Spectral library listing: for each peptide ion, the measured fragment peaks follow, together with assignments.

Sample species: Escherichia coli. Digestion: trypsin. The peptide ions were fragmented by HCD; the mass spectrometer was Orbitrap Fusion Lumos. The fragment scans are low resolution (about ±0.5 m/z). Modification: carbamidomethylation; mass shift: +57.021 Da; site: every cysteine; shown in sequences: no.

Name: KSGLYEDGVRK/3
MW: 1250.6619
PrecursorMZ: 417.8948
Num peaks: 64
110.27 10
120.14 48
129.14 82 y1-H2O
130.15 29
136.11 94 Imm-Y
141.12 9
147.13 24 y1
157.11 12
158.02 9
159.04 9
173.14 12
175.16 54
177.16 100
178.18 10
183.17 12
199.20 9
201.23 11
205.18 39
230.25 23
243.22 13
244.17 9
258.25 16
261.21 9
271.49 14
280.79 17
283.29 15
286.24 16
287.43 11
303.22 18 y2
307.37 14
316.34 24
331.24 26
332.22 9
341.29 13
343.22 12
369.17 14
386.29 17 b4
400.41 17
402.30 14 y3
433.84 12 y7²⁺
446.28 15
459.29 48 y4
460.31 15 y4 M+1
495.27 10
503.34 13
521.33 9
549.30 9 b5
557.25 13
560.29 60
561.33 18
564.21 9
574.28 39 y5
575.27 19 y5 M+1
606.34 10
613.36 10
614.30 9
631.35 92
632.33 27
661.32 11
685.34 16
703.29 25 y6
704.37 15
705.37 13
866.43 18 y7
Chance of being right: 99%

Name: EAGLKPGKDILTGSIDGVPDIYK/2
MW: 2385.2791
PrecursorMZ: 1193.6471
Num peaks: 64
129.22 83 y1-H2O
130.26 10
136.23 27 Imm-Y
147.25 14 y1
152.14 15
173.22 6 a2
175.31 6
183.29 20 b2-H2O
185.24 7
186.28 6
201.25 10 b2
211.32 7
212.25 18
213.20 46
214.23 6
226.24 6
240.23 9 b3-H2O
242.29 11
258.29 49 b3
283.30 19
292.32 8 y2-H2O
298.26 10
310.29 39 y2
311.25 7
312.21 11
325.31 15
326.29 44
327.26 10
330.25 7
343.30 27 a4
344.27 7
371.27 16 b4
380.31 6
398.31 11
423.33 23 y3
424.28 7 y3 M+1
461.33 12
483.32 10
489.32 15
499.37 6 b5
511.34 15
538.36 9 y4
596.40 8 b6
612.39 6 b12²⁺
617.35 7 y5-H2O
624.40 14
635.40 100 y5
636.38 33 y5 M+1
637.44 7
725.47 13
791.42 18 y7
792.45 7 y7 M+1
869.50 7
906.49 7 y8
982.60 8 b20²⁺
1097.61 11
1122.60 6 b11
1129.54 6
1130.50 7
1154.61 6
1163.58 6 y11
1225.66 8
1253.61 17
1254.67 11
Chance of being right: 99%